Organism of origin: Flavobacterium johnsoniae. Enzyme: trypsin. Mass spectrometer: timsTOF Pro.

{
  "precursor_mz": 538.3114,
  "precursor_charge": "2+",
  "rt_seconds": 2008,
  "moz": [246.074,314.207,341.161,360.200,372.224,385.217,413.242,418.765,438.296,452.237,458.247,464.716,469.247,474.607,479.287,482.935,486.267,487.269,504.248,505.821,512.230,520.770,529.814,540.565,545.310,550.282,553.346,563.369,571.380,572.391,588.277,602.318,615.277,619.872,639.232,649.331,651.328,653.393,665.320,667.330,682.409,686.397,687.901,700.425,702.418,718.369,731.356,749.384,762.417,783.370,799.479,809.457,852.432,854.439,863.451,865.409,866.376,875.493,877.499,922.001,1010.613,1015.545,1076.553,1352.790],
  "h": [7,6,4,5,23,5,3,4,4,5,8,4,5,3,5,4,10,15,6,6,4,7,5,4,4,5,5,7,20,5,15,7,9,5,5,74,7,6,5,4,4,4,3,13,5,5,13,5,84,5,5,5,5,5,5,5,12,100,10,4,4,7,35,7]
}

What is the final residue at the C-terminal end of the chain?
Lysine, written K.

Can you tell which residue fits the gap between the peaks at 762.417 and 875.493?
Spacing 113.076 -> leucine or isoleucine (L/I), residue mass 113.084.

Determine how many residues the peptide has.
Peptide length = 9 residues.

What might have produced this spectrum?
SLLLYNPQK
Estimated confidence: 99%
Other contenders: none close

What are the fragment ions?
314.207 is b3, 372.224 is y3, 486.267 is y4, 649.331 is y5, 762.417 is y6, 875.493 is y7

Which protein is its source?
Transcriptional regulator, AraC family (SAMN05444388_108118, A0A1M5REC4), residues 66 to 74 (shared; other genes: 1).

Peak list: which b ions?
b3.

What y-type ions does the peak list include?
y3, y4, y5, y6 and y7.

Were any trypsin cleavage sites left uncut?
It has none.